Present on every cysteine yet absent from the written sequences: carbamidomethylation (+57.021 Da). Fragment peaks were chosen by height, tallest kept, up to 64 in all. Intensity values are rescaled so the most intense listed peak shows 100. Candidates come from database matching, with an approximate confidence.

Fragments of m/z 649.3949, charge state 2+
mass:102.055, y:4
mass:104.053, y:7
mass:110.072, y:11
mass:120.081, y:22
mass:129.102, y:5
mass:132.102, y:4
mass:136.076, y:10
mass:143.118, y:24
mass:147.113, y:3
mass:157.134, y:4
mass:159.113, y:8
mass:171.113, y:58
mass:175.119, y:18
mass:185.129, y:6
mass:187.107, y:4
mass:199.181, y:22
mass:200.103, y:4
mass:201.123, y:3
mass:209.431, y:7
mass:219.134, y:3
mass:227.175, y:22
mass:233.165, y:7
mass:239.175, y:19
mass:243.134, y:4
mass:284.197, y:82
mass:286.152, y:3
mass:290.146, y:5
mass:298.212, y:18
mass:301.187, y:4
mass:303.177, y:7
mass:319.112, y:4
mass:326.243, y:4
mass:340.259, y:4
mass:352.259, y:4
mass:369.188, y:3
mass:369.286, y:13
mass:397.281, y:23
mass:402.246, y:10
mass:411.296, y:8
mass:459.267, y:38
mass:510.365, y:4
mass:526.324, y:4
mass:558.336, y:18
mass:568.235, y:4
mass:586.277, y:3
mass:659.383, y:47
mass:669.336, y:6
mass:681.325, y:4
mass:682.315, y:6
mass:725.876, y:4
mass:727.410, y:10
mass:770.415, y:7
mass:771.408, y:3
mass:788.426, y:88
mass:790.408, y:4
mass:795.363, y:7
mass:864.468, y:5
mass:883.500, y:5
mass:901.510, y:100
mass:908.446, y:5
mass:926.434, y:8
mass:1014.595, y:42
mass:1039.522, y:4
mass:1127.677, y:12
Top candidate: VALLLETVGVQR (confidence 99%)
PTMs: none; Elemental formula: C58H104N16O17; Mass error: -1.0 ppm; Species: Cupriavidus necator; Observed mass: 1296.775 Da
Fragment assignments: Imm-E = 102.055 | a2 = 143.118 | int AL-28 = 157.134 | b2 = 171.113 | y1 = 175.119 | int AL = 185.129 | int LL-28 = 199.181 | int TV = 201.123 | int LL = 227.175 | int LE = 243.134 | b3 = 284.197 | y2-17 = 286.152 | int ALL = 298.212 | y2 = 303.177 | int LLL = 340.259 | a4 = 369.286 | b4 = 397.281 | y3 = 402.246 | int ALLL = 411.296 | y4 = 459.267 | b5 = 510.365 | y5 = 558.336 | y6 = 659.383 | y7-18 = 770.415 | y7 = 788.426 | y8-18 = 883.500 | y8 = 901.510 | y9 = 1014.595 | y10 = 1127.677

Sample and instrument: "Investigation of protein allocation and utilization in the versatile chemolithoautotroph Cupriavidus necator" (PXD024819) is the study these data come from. Sample source (organism): Cupriavidus necator H16. Conditions of this sample: strain: H16 (DSM 428); genome: GCA_000009285.2; material: whole cells; setting: chemostat steady state; medium: minimal medium, ammonium limitation (fructose carbon source); dilution rate: 0.20 per hour. The peptides come from proteins digested with trypsin. Recorded with HCD fragmentation (instrument: Q Exactive HF).